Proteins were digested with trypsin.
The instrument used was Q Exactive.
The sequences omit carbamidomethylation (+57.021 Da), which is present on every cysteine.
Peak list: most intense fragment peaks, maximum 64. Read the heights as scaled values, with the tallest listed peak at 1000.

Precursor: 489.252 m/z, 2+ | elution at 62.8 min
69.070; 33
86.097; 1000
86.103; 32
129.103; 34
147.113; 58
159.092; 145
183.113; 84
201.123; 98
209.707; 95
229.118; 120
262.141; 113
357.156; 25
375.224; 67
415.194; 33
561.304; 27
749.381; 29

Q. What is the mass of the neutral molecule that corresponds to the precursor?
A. 976.489 Da = 2 × (m/z − 1.00728).

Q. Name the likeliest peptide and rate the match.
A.
1. IDTSWLDK, 99%

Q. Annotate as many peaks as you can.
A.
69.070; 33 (unknown)
86.097; 1000 (imm(L/I))
86.103; 32 (unknown)
129.103; 34 (y1-H2O)
147.113; 58 (y1)
159.092; 145 (imm(W))
183.113; 84 (unknown)
201.123; 98 (a2)
209.707; 95 (unknown)
229.118; 120 (b2)
262.141; 113 (y2)
357.156; 25 (unknown)
375.224; 67 (y3)
415.194; 33 (unknown)
561.304; 27 (y4)
749.381; 29 (y6)

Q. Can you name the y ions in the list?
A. y1, y2, y3, y4 and y6.

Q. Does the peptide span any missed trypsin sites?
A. None.